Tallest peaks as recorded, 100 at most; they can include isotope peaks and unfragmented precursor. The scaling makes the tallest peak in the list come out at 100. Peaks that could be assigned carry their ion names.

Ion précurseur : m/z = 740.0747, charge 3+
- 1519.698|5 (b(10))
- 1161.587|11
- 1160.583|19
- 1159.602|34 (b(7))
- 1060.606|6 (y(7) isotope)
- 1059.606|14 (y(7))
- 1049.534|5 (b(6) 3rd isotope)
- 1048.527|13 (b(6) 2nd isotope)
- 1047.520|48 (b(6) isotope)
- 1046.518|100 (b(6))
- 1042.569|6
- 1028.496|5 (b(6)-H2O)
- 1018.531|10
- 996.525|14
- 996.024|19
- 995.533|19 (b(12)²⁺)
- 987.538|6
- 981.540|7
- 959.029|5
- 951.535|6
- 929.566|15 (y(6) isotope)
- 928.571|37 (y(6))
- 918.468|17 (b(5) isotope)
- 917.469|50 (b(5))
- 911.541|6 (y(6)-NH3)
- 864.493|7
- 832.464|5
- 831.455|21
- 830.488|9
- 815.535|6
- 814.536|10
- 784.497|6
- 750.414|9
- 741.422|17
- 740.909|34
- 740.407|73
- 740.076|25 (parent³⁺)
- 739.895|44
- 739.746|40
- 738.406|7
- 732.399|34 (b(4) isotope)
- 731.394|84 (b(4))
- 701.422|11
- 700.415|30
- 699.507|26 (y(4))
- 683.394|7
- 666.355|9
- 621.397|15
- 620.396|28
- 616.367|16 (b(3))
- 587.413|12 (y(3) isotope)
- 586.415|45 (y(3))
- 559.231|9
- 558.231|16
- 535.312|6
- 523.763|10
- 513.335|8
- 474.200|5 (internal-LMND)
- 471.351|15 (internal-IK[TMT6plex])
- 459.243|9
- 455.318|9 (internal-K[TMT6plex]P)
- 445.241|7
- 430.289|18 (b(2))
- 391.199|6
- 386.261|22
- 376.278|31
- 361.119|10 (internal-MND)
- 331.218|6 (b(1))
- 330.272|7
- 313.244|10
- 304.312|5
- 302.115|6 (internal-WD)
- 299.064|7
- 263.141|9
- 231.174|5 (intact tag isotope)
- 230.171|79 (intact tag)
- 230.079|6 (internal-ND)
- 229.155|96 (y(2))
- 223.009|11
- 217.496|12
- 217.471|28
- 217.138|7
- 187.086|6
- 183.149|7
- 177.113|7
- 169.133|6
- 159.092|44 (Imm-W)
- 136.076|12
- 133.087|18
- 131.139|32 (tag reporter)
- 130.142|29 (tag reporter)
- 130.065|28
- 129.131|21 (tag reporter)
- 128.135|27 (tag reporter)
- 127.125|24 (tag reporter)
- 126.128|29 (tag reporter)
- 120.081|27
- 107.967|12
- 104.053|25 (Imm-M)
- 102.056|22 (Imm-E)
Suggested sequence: [TMT6plex]-TVWDWELMNDIK[TMT6plex]PI, probability 0.99
Modified residues: a TMT 6/10/11-plex tag on the N-terminus and a TMT 6/10/11-plex tag on K12 | Molecular formula: C98[13C]8H162N20[15N]2O27S | Monoisotopic mass: 2217.1910 Da | Precursor mass error: +5.1 ppm | Backbone bonds with an ion: 11 of 13 | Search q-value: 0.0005 | Species: Rattus norvegicus | Cleavage: one end was not made by the enzyme

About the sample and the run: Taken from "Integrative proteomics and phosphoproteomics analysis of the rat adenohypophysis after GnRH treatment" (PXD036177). Sampled organism(s): Rattus norvegicus. Experimental condition: material: adenohypophysis; multiplexed conditions: negative control and GnRH (gonadorelin) treated. Proteins were proteolysed with trypsin. The spectra come from Q Exactive HF, and fragmentation was by HCD.